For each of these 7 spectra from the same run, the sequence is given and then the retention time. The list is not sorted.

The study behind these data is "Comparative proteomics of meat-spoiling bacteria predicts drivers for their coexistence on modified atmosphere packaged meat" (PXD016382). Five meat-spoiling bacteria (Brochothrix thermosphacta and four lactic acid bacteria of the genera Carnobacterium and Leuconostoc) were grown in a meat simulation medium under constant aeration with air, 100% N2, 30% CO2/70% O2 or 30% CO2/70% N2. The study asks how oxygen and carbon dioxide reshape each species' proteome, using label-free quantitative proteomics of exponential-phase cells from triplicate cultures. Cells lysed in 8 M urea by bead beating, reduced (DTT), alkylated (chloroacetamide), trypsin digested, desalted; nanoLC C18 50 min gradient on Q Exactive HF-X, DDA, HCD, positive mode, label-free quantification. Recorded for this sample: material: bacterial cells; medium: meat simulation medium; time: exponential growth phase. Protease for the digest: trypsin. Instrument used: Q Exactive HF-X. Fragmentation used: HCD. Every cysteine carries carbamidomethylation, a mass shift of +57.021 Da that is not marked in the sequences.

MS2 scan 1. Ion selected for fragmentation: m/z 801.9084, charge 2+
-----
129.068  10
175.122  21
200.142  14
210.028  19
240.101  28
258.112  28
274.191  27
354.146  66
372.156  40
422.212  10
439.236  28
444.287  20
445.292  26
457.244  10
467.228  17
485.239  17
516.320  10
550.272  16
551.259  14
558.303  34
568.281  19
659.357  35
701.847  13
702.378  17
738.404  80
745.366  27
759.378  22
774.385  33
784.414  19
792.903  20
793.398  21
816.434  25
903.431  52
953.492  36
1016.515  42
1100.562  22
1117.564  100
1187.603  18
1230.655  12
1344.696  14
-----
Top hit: ISNTSFHNGEIEVR 0.99
Fragment ions:
175.122 y1+
274.191 y2+
485.239 b5-H2O+
516.320 y4+
701.847 y12++
745.366 y13++
792.903 parent-H2O++
793.398 parent-NH3++
816.434 y7+
953.492 y8+
1100.562 y9+
1187.603 y10+
Apparently also in the isolation window: EQNITLEDTPQGTR (2+, m/z 801.39): b2+ 258.112, b3+ 372.156, y5+ 558.303, y6+ 659.357, y7+ 774.385, y8+ 903.431, y9+ 1016.515, y10+ 1117.564, y11+ 1230.655, y12+ 1344.696
Retention time: 36.9 min

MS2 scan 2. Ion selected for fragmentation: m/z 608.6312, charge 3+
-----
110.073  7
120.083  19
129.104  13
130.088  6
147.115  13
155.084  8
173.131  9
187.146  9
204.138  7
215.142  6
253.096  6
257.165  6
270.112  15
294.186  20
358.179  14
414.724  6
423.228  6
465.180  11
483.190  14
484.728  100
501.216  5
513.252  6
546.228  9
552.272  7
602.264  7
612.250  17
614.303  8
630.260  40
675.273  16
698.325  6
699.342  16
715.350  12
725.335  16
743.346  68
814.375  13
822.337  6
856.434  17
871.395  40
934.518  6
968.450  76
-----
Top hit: ETHDFLLPGDFEEFK 0.99
Fragment ions:
110.073 immonium H
120.083 immonium F
129.104 y1-H2O+
130.088 y1-NH3+
147.115 y1+
155.084 int PG
253.096 int HD
270.112 int PGD
294.186 y2+
423.228 y3+
465.180 b4-H2O+
483.190 b4+
484.728 y8++
501.216 int THDF
513.252 int HDFL
546.228 int PGDFE
552.272 y4+
602.264 a5+
612.250 b5-H2O+
630.260 b5+
675.273 int PGDFEE
699.342 y5+
715.350 a6+
725.335 b6-H2O+
743.346 b6+
814.375 y6+
856.434 b7+
871.395 y7+
968.450 y8+
Retention time: 56.6 min

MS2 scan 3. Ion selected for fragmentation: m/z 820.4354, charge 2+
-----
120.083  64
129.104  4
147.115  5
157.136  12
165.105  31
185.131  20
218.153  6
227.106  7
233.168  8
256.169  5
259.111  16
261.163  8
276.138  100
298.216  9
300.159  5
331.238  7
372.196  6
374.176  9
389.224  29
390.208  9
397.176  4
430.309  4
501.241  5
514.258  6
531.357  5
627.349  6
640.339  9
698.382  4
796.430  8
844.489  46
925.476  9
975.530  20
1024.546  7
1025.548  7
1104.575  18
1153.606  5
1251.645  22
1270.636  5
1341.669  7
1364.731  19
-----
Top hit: FQLFEMPSETVLAK 0.99
Fragment ions:
120.083 immonium F
129.104 y1-H2O+
147.115 y1+
218.153 y2+
233.168 int LF-CO
259.111 b2-NH3+
261.163 int LF
276.138 b2+
331.238 y3+
372.196 b3-NH3+
389.224 b3+
390.208 int LFE
430.309 y4+
514.258 int PSETV
531.357 y5+
844.489 y8+
975.530 y9+
1104.575 y10+
1251.645 y11+
1364.731 y12+
Apparently also in the isolation window: ALIANMVEGVSTGFTK (2+, m/z 819.44): b2+ 185.131, b3+ 298.216, y6+ 640.339, y8+ 796.430, y9+ 925.476, y10+ 1024.546
Retention time: 60.4 min

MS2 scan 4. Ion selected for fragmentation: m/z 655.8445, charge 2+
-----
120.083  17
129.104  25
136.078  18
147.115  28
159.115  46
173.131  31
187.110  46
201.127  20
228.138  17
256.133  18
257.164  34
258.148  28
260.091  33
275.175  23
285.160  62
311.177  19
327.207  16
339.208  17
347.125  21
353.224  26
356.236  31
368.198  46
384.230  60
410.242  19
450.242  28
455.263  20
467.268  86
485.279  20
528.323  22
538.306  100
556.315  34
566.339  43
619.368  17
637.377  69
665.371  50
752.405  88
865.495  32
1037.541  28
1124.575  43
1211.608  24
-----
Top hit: VSSGDLSGSFVQK 0.99
Fragment ions:
120.083 immonium F
129.104 y1-H2O+
147.115 y1+
159.115 a2+
187.110 b2+
256.133 b3-H2O+
257.164 y2-H2O+
258.148 y2-NH3+
260.091 int SGD
275.175 y2+
347.125 int SSGD
356.236 y3-H2O+
665.371 y6+
752.405 y7+
865.495 y8+
1037.541 y10+
1124.575 y11+
1211.608 y12+
Retention time: 39.5 min

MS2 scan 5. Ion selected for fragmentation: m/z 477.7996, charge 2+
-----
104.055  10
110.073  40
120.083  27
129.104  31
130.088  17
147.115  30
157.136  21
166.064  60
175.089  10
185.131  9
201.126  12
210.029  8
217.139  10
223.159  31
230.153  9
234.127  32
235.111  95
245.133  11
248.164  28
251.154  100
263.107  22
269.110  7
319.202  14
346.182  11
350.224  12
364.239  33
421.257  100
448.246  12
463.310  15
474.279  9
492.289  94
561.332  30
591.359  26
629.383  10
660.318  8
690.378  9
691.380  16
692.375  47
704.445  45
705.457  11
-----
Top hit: IHLVPFTK 0.99
Fragment ions:
110.073 immonium H
120.083 immonium F
129.104 y1-H2O+
130.088 y1-NH3+
147.115 y1+
217.139 int PF-CO
223.159 a2+
230.153 y2-H2O+
245.133 int PF
248.164 y2+
251.154 b2+
346.182 int PFT
350.224 int HLV
364.239 b3+
421.257 y7++
463.310 b4+
474.279 y4-H2O+
492.289 y4+
591.359 y5+
704.445 y6+
Apparently also in the isolation window: DFMLETAK (2+, m/z 477.74): b2+ 263.107, y3+ 319.202, y4+ 448.246, y5+ 561.332, y6+ 692.375
Retention time: 44.6 min

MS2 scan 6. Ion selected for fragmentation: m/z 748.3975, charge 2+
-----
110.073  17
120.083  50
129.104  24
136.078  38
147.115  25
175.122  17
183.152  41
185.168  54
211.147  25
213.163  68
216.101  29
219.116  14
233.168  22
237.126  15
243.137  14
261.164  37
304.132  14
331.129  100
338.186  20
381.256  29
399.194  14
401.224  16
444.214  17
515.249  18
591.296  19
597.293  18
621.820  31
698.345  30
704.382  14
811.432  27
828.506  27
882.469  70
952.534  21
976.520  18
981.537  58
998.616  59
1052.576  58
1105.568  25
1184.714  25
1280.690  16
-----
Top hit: TNDLAVALTSTFDK 0.99
Fragment ions:
120.083 immonium F
129.104 y1-H2O+
147.115 y1+
216.101 b2+
331.129 b3+
444.214 b4+
515.249 b5+
597.293 y5+
698.345 y6+
811.432 y7+
882.469 y8+
981.537 y9+
1052.576 y10+
1280.690 y12+
Retention time: 57.7 min

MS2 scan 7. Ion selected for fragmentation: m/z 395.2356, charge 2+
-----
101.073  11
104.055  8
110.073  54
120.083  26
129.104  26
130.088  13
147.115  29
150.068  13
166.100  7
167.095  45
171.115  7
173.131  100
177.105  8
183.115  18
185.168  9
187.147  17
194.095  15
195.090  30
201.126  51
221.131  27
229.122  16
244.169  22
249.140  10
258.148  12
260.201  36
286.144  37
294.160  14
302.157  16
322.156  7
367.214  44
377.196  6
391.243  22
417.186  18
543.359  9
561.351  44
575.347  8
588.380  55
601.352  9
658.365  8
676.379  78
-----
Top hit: IDGIMLK 0.99
Fragment ions:
104.055 immonium M
129.104 y1-H2O+
130.088 y1-NH3+
147.115 y1+
201.126 a2+
229.122 b2+
258.148 a3+
260.201 y2+
286.144 b3+
302.157 int GIM
391.243 y3+
417.186 int DGIM
561.351 y5+
658.365 y6-H2O+
676.379 y6+
Retention time: 44.1 min